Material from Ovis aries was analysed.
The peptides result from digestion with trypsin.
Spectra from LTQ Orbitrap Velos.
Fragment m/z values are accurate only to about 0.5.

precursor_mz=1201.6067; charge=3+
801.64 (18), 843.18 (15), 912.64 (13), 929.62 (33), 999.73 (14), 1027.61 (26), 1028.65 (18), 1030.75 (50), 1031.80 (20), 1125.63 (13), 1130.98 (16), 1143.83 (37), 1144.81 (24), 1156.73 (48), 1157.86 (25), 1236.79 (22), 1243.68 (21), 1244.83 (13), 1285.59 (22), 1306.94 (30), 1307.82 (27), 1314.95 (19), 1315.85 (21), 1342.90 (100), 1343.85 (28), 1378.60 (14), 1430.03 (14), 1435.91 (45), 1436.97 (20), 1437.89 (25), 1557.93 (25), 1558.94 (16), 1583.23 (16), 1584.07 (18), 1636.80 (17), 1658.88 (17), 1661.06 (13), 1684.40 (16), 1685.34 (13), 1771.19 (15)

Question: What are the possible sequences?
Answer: SVEDLRNNVESVSQTSSSTFEYITQLKNIWK
Probability correct: 0.99

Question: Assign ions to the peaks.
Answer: y(6) at 801.64 | y(8) at 1030.75 | y(9) at 1143.83 | y(10) at 1306.94 | y(11) at 1435.91 | y(14) at 1771.19 | b(9) at 1027.61 | b(10) at 1156.73 | b(11) at 1243.68 | b(12) at 1342.90 | b(14) at 1557.93 | b(15) at 1658.88 | y(7)-NH3 at 912.64 | y(7) or y(15)++ at 929.62 | b(9) M+1 at 1028.65 | y(8) M+1 at 1031.80 | y(9) M+1 at 1144.81 | b(10) M+1 at 1157.86 | b(11) M+1 at 1244.83 | y(10) M+1 at 1307.82 | b(12) M+1 at 1343.85 | y(11) M+1 at 1436.97 | b(14) M+1 at 1558.94

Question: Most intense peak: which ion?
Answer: The peak at m/z 1342.90 is assigned to b(12), which represents the first 12 residues (SVEDLRNNVESV), charge 1+.

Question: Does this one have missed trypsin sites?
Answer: Yes, 2: after R6 and K27.